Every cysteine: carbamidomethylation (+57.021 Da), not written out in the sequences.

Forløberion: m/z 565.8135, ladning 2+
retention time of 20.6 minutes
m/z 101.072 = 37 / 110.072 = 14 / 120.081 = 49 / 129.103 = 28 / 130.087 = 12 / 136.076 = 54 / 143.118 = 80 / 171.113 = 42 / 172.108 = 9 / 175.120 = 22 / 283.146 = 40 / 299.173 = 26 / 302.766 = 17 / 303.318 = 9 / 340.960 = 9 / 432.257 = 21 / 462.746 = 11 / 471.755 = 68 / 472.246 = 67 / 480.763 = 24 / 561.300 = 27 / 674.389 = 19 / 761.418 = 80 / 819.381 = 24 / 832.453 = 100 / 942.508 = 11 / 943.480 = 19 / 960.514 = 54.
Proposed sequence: AVQASIEKER
Conf.: confident, 99%
Close rivals: none found
Molecular formula: C47H83N15O17; Calculated monoisotopic mass: 1129.6091 Da; Matched intensity: 72%; Cleavages seen: 7 of 9; Precursor neutral mass: 1129.612 Da
Peaks accounted for: 175.120 is y1 +R, 432.257 is y3 +KE, 561.300 is y4 +E, 674.389 is y5 +I, 761.418 is y6 +S, 832.453 is y7 +A, 960.514 is y8 +Q, 480.763 is y8^2, 171.113 is b2 +AV, 299.173 is b3 +Q, 942.508 is y8-H2O, 943.480 is y8-NH3, 471.755 is y8-H2O^2, 472.246 is y8-NH3^2, 143.118 is a2, 101.072 is immonium Q

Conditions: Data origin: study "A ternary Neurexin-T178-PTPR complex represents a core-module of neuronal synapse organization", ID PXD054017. Species listed for the study: Mus musculus and Rattus norvegicus. The proteins underwent trypsin digestion. Frag. method: HCD.